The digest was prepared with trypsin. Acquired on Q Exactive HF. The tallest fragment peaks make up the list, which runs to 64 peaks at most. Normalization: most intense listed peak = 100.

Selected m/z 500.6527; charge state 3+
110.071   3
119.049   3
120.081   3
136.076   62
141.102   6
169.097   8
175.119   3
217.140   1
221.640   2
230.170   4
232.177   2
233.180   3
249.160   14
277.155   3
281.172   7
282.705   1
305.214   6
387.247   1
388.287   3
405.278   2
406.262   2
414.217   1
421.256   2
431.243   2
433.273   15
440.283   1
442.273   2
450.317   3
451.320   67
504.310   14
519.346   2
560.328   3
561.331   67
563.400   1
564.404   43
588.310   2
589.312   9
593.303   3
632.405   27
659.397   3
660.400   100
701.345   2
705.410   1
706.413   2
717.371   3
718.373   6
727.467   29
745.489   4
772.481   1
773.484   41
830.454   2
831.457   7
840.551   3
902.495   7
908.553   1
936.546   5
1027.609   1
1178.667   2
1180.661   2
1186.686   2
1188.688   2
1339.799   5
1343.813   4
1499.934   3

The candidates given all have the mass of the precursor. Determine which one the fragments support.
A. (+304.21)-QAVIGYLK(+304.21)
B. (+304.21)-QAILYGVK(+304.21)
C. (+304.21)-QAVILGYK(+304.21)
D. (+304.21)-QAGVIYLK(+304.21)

Option D, (+304.21)-QAGVIYLK(+304.21). The matched b and y ions number 8 for A, 3 for B, 3 for C and 11 for D.

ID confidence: very high
What each peak is:
* 136.076 = imm(Y)
* 249.160 = internal-IY-28
* 277.155 = internal-IY
* 282.705 = y2^2
* 305.214 = intact tag
* 405.278 = a1
* 433.273 = b1
* 451.320 = y1
* 504.310 = b2
* 561.331 = b3
* 564.404 = y2
* 632.405 = a4
* 660.400 = b4
* 727.467 = y3
* 745.489 = a5
* 773.484 = b5
* 840.551 = y4
* 908.553 = a6
* 936.546 = b6
* 1499.934 = precursor